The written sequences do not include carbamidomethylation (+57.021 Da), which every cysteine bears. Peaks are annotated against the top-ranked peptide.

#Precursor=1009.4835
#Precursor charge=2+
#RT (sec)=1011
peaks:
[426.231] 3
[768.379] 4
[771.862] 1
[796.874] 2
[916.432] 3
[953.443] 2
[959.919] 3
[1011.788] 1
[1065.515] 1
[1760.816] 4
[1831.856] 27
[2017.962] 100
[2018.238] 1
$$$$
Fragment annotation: y5 426.231 | b8 768.379 | b16++ 796.874 | b19++ 916.432 | y10 953.443 | b11 1065.515 | b18 1760.816 | b19 1831.856 | precursor 2017.962
ID: APAAEAEKPAEPAEETPAAPA
Chance of being right: 0.90
Mods: none
Molecular formula: C87H136N22O33
Theoretical neutral mass: 2016.9640 Da
Matched intensity: 96%
Cleavages seen: 5 of 20
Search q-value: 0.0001
Source protein: 14-3-3 domain-containing protein (PDIGIT_LOCUS14638, A0A9W4UV05)
Residues: 386-406
Organism: Periconia digitata
Measured neutral mass: 2016.952 Da
Peptide ends: one end was not made by the enzyme
Residues whose order the peaks leave open: A1-K8, P9-E11, P12-T16, P17-A18, P20-A21

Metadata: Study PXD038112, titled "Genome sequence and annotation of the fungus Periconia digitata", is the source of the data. Organism: Periconia digitata. Proteolysis was carried out with trypsin. The data come from timsTOF Pro.